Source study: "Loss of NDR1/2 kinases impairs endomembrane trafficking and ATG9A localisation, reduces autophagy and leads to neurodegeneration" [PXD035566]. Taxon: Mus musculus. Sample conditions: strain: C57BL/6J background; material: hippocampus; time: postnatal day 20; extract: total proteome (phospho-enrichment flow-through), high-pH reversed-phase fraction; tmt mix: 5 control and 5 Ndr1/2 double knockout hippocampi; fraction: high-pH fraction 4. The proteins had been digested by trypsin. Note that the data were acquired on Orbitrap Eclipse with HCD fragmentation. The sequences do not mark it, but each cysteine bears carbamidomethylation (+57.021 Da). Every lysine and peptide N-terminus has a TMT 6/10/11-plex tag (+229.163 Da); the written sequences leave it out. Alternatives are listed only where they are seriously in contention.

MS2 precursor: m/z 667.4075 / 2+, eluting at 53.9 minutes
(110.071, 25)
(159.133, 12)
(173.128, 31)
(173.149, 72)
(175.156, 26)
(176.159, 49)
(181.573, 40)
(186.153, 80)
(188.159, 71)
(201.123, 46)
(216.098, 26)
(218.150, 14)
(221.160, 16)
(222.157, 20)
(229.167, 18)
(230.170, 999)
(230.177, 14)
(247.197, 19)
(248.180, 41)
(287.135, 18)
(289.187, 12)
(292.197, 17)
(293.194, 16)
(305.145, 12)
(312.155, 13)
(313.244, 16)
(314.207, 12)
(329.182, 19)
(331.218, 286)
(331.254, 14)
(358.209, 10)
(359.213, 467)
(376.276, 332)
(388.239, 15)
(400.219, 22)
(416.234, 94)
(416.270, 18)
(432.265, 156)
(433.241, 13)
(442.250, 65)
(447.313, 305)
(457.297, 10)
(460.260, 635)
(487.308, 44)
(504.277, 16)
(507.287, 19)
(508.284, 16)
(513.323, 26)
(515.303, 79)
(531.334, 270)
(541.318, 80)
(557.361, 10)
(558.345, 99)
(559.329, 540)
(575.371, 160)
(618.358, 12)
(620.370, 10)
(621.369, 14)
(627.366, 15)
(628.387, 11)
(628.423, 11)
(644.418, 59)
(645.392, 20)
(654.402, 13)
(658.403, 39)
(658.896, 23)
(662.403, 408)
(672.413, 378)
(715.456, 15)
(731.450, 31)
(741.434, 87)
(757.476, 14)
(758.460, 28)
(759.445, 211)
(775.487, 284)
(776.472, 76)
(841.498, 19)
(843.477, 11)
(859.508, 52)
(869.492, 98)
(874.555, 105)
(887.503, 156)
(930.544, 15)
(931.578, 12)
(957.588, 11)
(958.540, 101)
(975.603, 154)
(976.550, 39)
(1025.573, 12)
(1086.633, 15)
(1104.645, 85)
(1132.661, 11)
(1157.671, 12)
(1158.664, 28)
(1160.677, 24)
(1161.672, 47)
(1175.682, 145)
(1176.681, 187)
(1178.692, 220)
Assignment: ETVLSQAK (very strong, 99%)
Modified residues: only the fixed ones
Molecular formula: C53[13C]8H106N12[15N]2O18
Monoisotopic mass: 1332.8019 Da
Error: -1.1 ppm
Share of listed intensity explained: 77%
Bonds covered: 7 of 7
Precursor neutral mass: 1332.800 Da
Fragment matches:
173.128  TV-CO internal
201.123  TV internal
216.098  SQ internal
230.170  tag ion
287.135  SQA internal
314.207  TVL internal
329.182  LSQ internal
331.218  a1
359.213  b1
376.276  y1
400.219  LSQA internal
432.265  a2
442.250  b2-H2O
447.313  y2
460.260  b2
531.334  a3
541.318  b3-H2O
557.361  y3-H2O
558.345  y3-NH3
559.329  b3
575.371  y3
644.418  a4
654.402  b4-H2O
658.403  parent-H2O(2+)
658.896  parent-NH3(2+)
662.403  y4
672.413  b4
731.450  a5
741.434  b5-H2O
757.476  y5-H2O
758.460  y5-NH3
759.445  b5
775.487  y5
859.508  a6
869.492  b6-H2O
874.555  y6
887.503  b6
930.544  a7
957.588  y7-H2O
958.540  b7
975.603  y7